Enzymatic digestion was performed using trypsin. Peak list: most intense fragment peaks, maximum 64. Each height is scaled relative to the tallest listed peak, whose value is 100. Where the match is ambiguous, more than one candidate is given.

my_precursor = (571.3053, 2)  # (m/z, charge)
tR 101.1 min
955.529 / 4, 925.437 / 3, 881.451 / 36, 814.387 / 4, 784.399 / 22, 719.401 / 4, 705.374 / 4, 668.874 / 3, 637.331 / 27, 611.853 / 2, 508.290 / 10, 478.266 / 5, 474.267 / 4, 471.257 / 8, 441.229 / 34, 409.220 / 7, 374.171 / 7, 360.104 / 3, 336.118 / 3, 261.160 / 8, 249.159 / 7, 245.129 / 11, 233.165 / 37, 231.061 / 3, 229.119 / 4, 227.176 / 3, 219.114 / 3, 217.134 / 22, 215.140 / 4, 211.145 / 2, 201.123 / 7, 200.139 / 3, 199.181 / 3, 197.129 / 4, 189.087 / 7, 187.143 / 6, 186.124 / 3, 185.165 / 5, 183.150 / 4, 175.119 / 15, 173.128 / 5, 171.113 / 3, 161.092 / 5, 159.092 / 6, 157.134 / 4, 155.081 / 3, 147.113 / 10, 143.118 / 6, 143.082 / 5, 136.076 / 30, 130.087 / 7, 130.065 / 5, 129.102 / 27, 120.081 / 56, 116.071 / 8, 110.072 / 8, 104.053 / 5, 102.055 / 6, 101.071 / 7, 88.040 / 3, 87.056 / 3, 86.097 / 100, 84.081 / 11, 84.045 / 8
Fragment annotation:
ion	m/z
immonium L/I	86.097
immonium F	120.081
a2+	233.165
y7+	881.451
y7++	441.229
immonium Y	136.076
y5+	637.331
internal PF-CO	217.134
y6+	784.399
y1+	175.119
internal PF	245.129
y4+	508.290
immonium E-H2O	84.045
b2+	261.160
internal EV-CO	201.123
internal PFE	374.171
y3+	409.220
immonium E	102.055
internal LP-CO	183.150
internal EV	229.119
internal LP	211.145
Rank 1: FLPFEVYAR
Confidence: 99%
Chemical formula: C57H80N12O13
Theoretical neutral mass: 1140.5968 Da
Matched intensity: 67%
Bonds covered: 6 of 8
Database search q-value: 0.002
Observed mass: 1140.596 Da
Residues whose order the peaks leave open: F1-L2, Y7-A8